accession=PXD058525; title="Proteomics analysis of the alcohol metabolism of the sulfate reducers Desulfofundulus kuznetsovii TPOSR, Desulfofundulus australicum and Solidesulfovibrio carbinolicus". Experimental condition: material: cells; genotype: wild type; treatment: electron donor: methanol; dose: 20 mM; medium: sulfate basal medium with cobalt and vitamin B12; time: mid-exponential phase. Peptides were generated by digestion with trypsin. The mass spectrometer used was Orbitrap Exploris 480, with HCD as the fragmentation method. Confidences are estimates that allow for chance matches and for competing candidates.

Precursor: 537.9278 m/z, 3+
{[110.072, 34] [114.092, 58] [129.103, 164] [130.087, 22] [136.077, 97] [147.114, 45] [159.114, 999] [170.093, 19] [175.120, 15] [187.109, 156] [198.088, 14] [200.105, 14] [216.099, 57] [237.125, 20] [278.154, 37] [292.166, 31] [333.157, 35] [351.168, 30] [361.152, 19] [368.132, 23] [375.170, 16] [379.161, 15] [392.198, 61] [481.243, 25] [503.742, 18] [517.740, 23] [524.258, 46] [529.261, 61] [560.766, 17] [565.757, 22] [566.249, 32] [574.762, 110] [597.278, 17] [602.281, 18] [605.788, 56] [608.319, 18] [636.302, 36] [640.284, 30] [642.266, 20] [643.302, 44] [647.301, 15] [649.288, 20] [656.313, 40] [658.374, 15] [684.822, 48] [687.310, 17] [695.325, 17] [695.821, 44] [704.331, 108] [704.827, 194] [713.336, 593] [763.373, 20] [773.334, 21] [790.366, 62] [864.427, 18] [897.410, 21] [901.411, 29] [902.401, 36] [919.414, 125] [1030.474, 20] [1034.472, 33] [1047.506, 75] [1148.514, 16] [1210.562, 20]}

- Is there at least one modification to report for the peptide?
  No, nothing to report.

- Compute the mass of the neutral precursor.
  1610.762 Da, the result of (m/z minus 1.00728) times 3.

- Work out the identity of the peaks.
  y(1)+ +K = 147.114, y(2)+ +M = 278.154, y(3)+ +N = 392.198, y(4)+ +H = 529.261, y(5)+ +N = 643.302, y(6)+ +F = 790.366, y(7)+ +E = 919.414, y(8)+ +K = 1047.506, y(8)++ = 524.258, y(9)+ +Y = 1210.562, y(9)++ = 605.788, y(10)++ +T = 656.313, y(11)++ +G = 684.822, y(12)++ +G = 713.336, b(2)+ +SV = 187.109, y(1)-H2O+ = 129.103, y(1)-NH3+ = 130.087, y(3)-NH3+ = 375.170, y(6)-NH3+ = 773.334, y(7)-H2O+ = 901.411, y(8)-NH3+ = 1030.474, y(9)-NH3++ = 597.278, y(10)-H2O++ = 647.301, y(12)-H2O++ = 704.331, y(12)-NH3++ = 704.827, b(11)-NH3++ = 602.281, a(2)+ = 159.114, int. GGT-H2O = 198.088, int. GGT = 216.099, int. YK = 292.166, int. GGTY = 379.161, imm. H = 110.072, imm. Y = 136.077

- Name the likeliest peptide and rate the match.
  {"SVGGTYKEFNHNMK": 0.99}

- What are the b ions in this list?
  b2.

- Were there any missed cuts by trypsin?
  1 altogether: after K7.

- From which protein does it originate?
  HD family phosphohydrolase (C3Y92_00340, A0A4P6HF39, Solidesulfovibrio carbinolicus), residues 358 to 371.

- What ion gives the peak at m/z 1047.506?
  The ion y(8)+ gives the peak at m/z 1047.506; it corresponds to the last 8 residues (KEFNHNMK), charge 1+.